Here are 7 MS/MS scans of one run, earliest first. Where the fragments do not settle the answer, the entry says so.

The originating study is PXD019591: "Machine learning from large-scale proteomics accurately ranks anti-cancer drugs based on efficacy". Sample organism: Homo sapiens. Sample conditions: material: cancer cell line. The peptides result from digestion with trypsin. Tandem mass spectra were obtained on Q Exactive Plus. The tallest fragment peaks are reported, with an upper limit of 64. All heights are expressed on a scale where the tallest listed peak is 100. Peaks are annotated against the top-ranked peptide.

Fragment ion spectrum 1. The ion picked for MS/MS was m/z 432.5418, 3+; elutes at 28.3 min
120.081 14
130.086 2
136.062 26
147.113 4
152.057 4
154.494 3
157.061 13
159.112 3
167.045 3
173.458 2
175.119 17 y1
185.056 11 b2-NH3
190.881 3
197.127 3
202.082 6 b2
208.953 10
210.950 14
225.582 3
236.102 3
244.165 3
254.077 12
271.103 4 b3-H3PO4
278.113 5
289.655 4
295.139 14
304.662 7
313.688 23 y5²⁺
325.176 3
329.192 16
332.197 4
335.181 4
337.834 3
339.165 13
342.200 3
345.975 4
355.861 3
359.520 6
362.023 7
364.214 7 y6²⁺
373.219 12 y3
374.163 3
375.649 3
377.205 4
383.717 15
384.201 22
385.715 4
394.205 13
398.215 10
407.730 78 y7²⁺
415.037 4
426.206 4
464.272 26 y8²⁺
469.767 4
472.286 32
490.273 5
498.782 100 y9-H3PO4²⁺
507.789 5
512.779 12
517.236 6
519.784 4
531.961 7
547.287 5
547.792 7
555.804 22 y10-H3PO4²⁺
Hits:
#1 SNS(+79.97)LSTPRPTR - confident, 99%

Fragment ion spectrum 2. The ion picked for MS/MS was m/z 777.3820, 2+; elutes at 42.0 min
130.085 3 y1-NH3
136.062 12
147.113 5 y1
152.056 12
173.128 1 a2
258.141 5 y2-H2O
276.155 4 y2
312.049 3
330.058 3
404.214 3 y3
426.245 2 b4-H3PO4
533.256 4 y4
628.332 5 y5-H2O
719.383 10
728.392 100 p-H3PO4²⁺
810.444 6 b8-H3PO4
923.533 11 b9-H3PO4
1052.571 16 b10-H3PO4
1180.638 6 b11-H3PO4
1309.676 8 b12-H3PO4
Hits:
#1 SLS(+79.97)RPSSLIEQEK - possible, 60%
#2 SLSRPS(+79.97)SLIEQEK - unlikely, 20%
#3 SLSRPSS(+79.97)LIEQEK - unlikely, 10%
#4 S(+79.97)LSRPSSLIEQEK - unlikely, 5%
The peaks do not settle the modification site.

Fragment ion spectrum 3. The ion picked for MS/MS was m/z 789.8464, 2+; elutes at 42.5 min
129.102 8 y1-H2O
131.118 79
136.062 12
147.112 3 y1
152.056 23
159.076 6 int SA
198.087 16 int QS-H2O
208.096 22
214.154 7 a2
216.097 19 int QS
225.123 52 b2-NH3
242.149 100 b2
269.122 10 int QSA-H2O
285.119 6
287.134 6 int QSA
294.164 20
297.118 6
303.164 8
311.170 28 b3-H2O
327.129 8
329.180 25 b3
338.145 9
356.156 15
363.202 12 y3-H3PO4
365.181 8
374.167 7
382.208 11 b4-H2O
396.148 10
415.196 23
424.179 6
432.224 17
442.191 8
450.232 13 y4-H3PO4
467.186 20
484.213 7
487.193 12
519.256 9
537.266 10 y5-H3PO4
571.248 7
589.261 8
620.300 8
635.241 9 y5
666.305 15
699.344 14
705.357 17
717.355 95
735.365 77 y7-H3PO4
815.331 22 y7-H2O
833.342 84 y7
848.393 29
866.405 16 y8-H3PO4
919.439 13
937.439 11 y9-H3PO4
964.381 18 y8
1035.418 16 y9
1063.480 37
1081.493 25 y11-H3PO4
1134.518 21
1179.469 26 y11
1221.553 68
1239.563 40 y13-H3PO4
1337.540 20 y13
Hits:
#1 LQSAGSAMPTSSS(+79.97)FK - likely, 75%
#2 LQSAGSAMPTSS(+79.97)SFK - unlikely, 15%
#3 LQSAGSAMPTS(+79.97)SSFK - unlikely, 5%
The peaks do not settle the modification site.

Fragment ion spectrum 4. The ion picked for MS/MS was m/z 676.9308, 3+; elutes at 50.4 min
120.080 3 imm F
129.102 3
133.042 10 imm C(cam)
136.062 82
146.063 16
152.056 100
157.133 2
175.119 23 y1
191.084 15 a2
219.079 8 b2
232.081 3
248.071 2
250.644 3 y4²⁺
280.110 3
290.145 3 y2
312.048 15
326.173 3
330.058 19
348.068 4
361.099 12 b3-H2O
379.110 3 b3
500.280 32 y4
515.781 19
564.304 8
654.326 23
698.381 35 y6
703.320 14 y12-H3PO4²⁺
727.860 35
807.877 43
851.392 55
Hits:
#1 MSC(+57.02)FSRPS(+79.97)MS(+79.97)PTPLDR - possible, 55%
#2 MSC(+57.02)FS(+79.97)RPSMS(+79.97)PTPLDR - unlikely, 30%
The peaks do not settle the modification site.

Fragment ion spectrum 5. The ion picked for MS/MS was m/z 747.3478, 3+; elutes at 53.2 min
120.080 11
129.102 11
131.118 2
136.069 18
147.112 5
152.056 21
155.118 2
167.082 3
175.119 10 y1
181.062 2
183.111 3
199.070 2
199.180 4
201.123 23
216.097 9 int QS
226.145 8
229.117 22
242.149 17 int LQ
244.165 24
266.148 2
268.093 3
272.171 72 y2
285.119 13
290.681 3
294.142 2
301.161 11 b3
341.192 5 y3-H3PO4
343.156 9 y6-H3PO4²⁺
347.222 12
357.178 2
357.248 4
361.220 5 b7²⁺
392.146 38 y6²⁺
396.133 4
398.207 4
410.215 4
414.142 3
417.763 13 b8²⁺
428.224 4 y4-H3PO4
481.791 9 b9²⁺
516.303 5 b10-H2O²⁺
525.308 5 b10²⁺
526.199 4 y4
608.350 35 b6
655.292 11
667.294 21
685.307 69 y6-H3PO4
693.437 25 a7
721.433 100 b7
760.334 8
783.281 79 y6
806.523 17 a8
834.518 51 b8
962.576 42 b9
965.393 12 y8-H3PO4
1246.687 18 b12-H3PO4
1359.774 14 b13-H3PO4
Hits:
#1 GSRPPLILQSQS(+79.97)LPC(+57.02)SS(+79.97)PR - probable, 85%
#2 GSRPPLILQS(+79.97)QSLPC(+57.02)SS(+79.97)PR - unlikely, 15%
The peaks do not settle the modification site.

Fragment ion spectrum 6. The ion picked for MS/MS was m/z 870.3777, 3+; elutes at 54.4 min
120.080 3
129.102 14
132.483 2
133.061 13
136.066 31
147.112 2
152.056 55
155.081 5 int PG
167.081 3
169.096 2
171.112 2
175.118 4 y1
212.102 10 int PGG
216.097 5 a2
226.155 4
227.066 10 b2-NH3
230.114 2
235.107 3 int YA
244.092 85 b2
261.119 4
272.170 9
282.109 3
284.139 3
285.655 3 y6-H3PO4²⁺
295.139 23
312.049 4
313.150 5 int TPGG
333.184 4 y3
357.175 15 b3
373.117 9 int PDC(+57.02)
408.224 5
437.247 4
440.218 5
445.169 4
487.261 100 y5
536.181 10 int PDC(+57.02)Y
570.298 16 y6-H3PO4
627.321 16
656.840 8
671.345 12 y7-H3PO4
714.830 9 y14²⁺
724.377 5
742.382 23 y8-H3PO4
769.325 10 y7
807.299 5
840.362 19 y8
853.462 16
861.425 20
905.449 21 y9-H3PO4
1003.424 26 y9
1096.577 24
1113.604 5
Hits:
#1 DQLPDC(+57.02)YSTTPGGTLYATT(+79.97)PGGTR - probable, 90%

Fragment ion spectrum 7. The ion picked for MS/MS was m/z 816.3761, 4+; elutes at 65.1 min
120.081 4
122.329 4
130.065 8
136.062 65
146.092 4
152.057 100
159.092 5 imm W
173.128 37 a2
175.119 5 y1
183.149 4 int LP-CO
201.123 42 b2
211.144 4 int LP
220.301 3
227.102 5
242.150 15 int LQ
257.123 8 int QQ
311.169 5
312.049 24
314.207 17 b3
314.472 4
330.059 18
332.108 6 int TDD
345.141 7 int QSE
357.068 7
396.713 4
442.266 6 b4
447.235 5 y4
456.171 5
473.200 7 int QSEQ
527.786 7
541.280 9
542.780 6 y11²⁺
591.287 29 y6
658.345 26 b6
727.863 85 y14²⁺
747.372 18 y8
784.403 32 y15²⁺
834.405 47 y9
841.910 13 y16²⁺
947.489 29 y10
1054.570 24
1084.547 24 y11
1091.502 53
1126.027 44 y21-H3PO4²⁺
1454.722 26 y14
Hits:
#1 SLLQSEQQPS(+79.97)WTDDLPLC(+57.02)HLSGVGSASNR - likely, 75%
#2 SLLQSEQQPSWT(+79.97)DDLPLC(+57.02)HLSGVGSASNR - unlikely, 25%
The peaks do not settle the modification site.